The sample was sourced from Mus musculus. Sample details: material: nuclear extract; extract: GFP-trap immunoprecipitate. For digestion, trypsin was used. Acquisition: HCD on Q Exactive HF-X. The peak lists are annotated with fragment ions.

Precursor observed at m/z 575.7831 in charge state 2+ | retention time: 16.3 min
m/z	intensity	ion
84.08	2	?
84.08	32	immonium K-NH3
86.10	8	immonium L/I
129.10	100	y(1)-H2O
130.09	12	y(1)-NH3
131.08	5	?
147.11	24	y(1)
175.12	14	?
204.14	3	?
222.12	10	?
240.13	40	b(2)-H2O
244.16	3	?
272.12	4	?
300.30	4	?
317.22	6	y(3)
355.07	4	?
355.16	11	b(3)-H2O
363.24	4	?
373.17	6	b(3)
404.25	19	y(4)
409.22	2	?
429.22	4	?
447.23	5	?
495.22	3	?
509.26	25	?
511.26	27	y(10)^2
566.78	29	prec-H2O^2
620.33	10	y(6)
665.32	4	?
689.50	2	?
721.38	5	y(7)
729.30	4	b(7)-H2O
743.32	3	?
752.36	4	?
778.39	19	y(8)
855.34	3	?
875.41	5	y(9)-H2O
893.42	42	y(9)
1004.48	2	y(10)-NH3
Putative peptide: EKDGTTDSGIK
How sure: firm
Competing matches: -
PTMs: none
Formula: C46H79N13O21
Error: +0.3 ppm
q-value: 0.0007
Protein: Pre-mRNA-splicing factor RBM22 (Rbm22, Q8BHS3)
Position in protein: 314-324
Order not fixed by the main ion series: T6-D7, G9-I10